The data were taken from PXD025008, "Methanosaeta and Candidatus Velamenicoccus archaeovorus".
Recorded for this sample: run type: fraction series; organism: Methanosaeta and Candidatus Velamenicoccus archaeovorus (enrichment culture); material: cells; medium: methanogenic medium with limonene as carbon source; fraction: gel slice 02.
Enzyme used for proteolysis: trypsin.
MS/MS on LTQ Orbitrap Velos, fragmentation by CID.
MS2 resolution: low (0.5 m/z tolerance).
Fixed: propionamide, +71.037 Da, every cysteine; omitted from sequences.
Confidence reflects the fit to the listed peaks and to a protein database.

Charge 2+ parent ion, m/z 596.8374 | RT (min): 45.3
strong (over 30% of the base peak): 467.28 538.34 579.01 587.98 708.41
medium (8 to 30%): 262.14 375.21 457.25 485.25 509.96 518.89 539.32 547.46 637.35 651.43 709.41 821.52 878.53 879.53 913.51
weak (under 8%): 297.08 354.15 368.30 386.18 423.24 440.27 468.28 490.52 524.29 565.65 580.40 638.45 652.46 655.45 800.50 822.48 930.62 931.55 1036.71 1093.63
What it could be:
#1 VGGTGLGLYISR (99%)
Modified residues: none
Theoretical neutral mass: 1191.6612 Da
Precursor error: -0.8 ppm
Bonds covered: 10 of 11
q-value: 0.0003
Measured neutral mass: 1191.660 Da
Assignments:
y2: 262.14
b4-18: 297.08
b5-18: 354.15
y3: 375.21
a6: 457.25
b6-18: 467.28
b6: 485.25
y9(2+): 490.52
y10-18(2+): 509.96
y10(2+): 518.89
b7-18: 524.29
y4: 538.34
y4 13C: 539.32
y11(2+): 547.46
prec-18(2+): 587.98
b8-18: 637.35
b8-18 13C: 638.45
y5: 651.43
y5 13C: 652.46
b8: 655.45
y6: 708.41
y6 13C: 709.41
b9-18: 800.50
y7: 821.52
y7 13C: 822.48
y8: 878.53
y8 13C: 879.53
b10-18: 913.51
b10: 931.55
y10: 1036.71
y11: 1093.63